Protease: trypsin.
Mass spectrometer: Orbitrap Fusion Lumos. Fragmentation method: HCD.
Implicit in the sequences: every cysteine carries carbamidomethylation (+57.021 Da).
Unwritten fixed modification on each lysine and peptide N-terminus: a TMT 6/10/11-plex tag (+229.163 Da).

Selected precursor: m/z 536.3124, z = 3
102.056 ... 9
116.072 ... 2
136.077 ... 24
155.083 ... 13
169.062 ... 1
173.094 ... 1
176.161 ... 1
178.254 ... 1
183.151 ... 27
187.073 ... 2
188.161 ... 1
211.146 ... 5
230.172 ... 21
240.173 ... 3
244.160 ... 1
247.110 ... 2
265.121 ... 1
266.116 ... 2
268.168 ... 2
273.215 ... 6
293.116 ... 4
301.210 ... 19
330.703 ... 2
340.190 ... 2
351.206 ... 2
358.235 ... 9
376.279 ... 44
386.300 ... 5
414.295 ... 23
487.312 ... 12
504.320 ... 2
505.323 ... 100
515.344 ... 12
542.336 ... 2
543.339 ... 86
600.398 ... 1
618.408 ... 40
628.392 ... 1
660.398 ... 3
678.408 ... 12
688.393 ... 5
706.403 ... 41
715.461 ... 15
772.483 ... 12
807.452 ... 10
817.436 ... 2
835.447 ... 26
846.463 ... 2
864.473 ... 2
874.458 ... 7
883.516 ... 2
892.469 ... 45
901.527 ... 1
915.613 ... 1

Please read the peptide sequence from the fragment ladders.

Precursor (3+) at m/z 536.3124: neutral mass 1605.915 Da.

The y ions, taken from the C-terminus, build up from water plus a proton (19.018):
y1 376.279: +357.261 = K(+229.16)
y2 505.323: +129.044 = E
y3 618.408: +113.085 = L/I
y4 715.461: +97.053 = P
y5 772.483: +57.022 = G
y6 901.527: +129.044 = E
MH+ - last y ion: 705.40 = a gap, left open

b series, N-terminal end first, starting from the mass of a proton (1.007):
b1 301.210: +300.203 = A with the terminal +229.16
b2 414.295: +113.085 = L/I
b3 543.339: +129.044 = E
b4 706.403: +163.064 = Y
b5 835.447: +129.044 = E
b6 892.469: +57.022 = G

The peptide matched here is ALEYEGPIEK; its mass is calculated as 1605.902 Da. The steps do not tell L from I, so the letters chosen there are not shown by the ladders.

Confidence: confident, 99%
Assigned peaks:
E immonium 102.056
Y immonium 136.077
internal GP 155.083
internal EG-18 169.062
internal PI-28 183.151
internal EG 187.073
internal PI 211.146
intact tag 230.172
y2-18^2 244.160
internal EY-28 265.121
internal GPI 268.168
a1 273.215
internal EY 293.116
b1 301.210
internal PIE 340.190
y4^2 358.235
y1 376.279
a2 386.300
b2 414.295
y2-18 487.312
y2 505.323
a3 515.344
b3 543.339
y3-18 600.398
y3 618.408
a4 678.408
b4-18 688.393
b4 706.403
y4 715.461
y5 772.483
a5 807.452
b5-18 817.436
b5 835.447
a6 864.473
b6-18 874.458
y6-18 883.516
b6 892.469
y6 901.527